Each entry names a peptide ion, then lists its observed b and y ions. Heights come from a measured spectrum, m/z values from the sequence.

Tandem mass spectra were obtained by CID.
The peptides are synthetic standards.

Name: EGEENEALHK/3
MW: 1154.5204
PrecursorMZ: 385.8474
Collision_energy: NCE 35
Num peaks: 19
147.113 3 y1
187.071 13 b2
199.132 1 y3^2+
234.650 11 y4^2+
284.172 4 y2
299.171 6 y5^2+
316.114 4 b3
356.193 28 y6^2+
397.256 13 y3
420.714 53 y7^2+
445.157 4 b4
468.293 18 y4
485.235 12 y8^2+
505.215 15 b9^2+
513.746 100 y9^2+
559.199 3 b5
597.336 2 y5
688.242 5 b6
711.378 1 y6

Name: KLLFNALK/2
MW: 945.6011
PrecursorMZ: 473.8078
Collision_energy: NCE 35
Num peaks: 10
147.113 4 y1
242.186 7 b2
260.197 2 y2
355.270 4 b3
445.277 4 y4
592.345 24 y5
687.419 7 b6
705.429 89 y6
800.503 26 b7
818.513 100 y7

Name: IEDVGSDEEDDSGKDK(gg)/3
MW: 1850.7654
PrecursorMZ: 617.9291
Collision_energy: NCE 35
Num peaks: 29
243.134 15 b2
261.156 4 y1
324.669 3 y5^2+
358.161 12 b3
376.183 3 y2
382.183 2 y6^2+
439.696 3 y7^2+
457.229 9 b4
504.278 4 y3
514.251 2 b5
561.299 12 y4
568.739 2 y9^2+
601.283 4 b6
648.331 11 y5
669.768 8 y11^2+
698.279 37 y12^2+
716.310 3 b7
738.802 3 b14^2+
747.813 12 y13^2+
763.358 6 y6
796.316 23 b15^2+
805.327 100 y14^2+
845.352 3 b8
869.848 23 y15^2+
878.385 5 y7
974.395 2 b9
1007.428 1 y8
1089.422 1 b10
1204.449 2 b11

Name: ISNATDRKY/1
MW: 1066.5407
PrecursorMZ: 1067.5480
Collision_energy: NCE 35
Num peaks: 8
466.277 31 y3
602.278 3 b6
682.352 1 y5
753.389 4 y6
758.379 24 b7
867.432 4 y7
886.474 100 b8
954.464 2 y8

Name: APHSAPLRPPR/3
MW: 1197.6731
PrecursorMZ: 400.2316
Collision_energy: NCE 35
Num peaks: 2
447.269 86 y8^2+
515.799 100 y9^2+

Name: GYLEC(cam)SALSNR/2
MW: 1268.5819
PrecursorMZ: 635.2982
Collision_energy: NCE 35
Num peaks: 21
221.092 12 b2
289.162 20 y2
334.176 22 b3
376.194 76 y3
404.193 5 y7^2+
463.219 23 b4
468.714 7 y8^2+
489.278 65 y4
525.256 82 y9^2+
560.315 36 y5
606.788 5 y10^2+
623.249 32 b5
647.347 57 y6
710.281 13 b6
781.319 37 b7
807.378 100 y7
894.403 52 b8
936.420 68 y8
981.435 13 b9
1049.504 14 y9
1095.478 5 b10

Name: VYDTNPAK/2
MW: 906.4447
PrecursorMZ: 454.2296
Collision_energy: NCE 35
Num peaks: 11
263.139 34 b2
315.203 4 y3
378.166 7 b3
404.695 6 y7^2+
429.246 3 y4
479.214 1 b4
530.293 9 y5
593.257 2 b5
645.320 100 y6
761.346 1 b7
808.384 13 y7

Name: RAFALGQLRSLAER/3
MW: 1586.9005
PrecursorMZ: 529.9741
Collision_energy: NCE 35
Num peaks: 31
175.119 26 y1
228.146 4 b2
244.645 3 y4^2+
280.171 1 b5^2+
288.161 4 y5^2+
304.162 8 y2
308.682 1 b6^2+
366.212 3 y6^2+
372.711 8 b7^2+
375.199 14 y3
422.754 5 y7^2+
429.253 9 b8^2+
446.251 17 b4
486.783 5 y8^2+
488.283 13 y4
507.304 18 b9^2+
515.294 17 y9^2+
550.820 9 b10^2+
559.335 18 b5
571.836 16 y10^2+
575.315 35 y5
607.354 38 y11^2+
616.357 16 b6
642.880 25 b12^2+
680.888 87 y12^2+
707.402 79 b13^2+
716.407 100 y13^2+
731.416 12 y6
744.415 19 b7
857.499 5 b8
1013.600 3 b9

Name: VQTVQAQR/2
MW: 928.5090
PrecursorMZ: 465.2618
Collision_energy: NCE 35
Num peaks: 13
175.119 3 y1
228.134 42 b2
303.178 4 y2
329.182 10 b3
374.215 9 y3
415.728 10 y7^2+
428.250 5 b4
502.273 20 y4
556.309 3 b5
601.342 15 y5
627.346 2 b6
702.389 100 y6
755.405 3 b7

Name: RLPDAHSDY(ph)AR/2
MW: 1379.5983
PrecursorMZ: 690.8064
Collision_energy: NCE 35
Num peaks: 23
246.156 2 y2
270.192 14 b2
345.688 2 b6^2+
367.245 2 b3
446.717 6 b8^2+
450.174 2 y7^2+
482.272 100 b4
489.186 54 y3
507.687 2 y8^2+
553.309 9 b5
556.214 5 y9^2+
568.232 4 b9^2+
604.213 49 y4
612.756 6 y10^2+
777.400 5 b7
828.304 12 y6
892.427 55 b8
899.341 94 y7
1014.368 4 y8
1111.420 35 y9
1135.457 3 b9
1206.494 15 b10
1224.505 7 y10

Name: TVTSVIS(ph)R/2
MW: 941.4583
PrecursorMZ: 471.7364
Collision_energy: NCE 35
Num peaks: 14
175.119 6 y1
201.123 36 b2
302.171 9 b3
342.117 10 y2
371.678 17 y6^2+
389.203 3 b4
421.213 5 y7^2+
455.201 23 y3
488.271 6 b5
554.270 6 y4
601.356 6 b6
641.302 12 y5
742.349 100 y6
768.354 1 b7

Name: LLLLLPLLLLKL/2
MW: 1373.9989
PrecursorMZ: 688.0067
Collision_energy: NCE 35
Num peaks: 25
227.175 14 b2
260.197 25 y2
340.259 24 b3
373.281 6 y3
405.297 3 y7^2+
453.344 41 b4
461.839 2 y8^2+
486.365 11 y4
518.381 1 y9^2+
566.428 80 b5
574.923 16 y10^2+
599.449 13 y5
622.459 72 b11^2+
631.465 11 y11^2+
663.480 6 b6
712.533 2 y6
776.564 12 b7
809.586 100 y7
889.648 21 b8
922.670 55 y8
1002.733 41 b9
1035.754 27 y9
1115.817 86 b10
1148.838 31 y10
1243.912 4 b11

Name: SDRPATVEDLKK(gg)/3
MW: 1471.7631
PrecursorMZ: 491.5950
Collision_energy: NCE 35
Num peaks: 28
203.066 3 b2
251.671 8 y3^2+
261.156 15 y1
309.184 8 y4^2+
314.656 14 b6^2+
359.167 9 b3
364.190 65 b7^2+
373.706 14 y5^2+
389.251 28 y2
423.240 30 y6^2+
428.712 71 b8^2+
456.220 5 b4
473.764 9 y7^2+
502.335 31 y3
527.257 16 b5
542.767 22 b10^2+
557.809 5 y9^2+
606.815 13 b11^2+
617.362 100 y4
628.305 66 b6
635.859 5 y10^2+
693.373 1 y11^2+
727.373 61 b7
746.404 92 y5
845.473 5 y6
856.416 7 b8
971.443 7 b9
1084.527 6 b10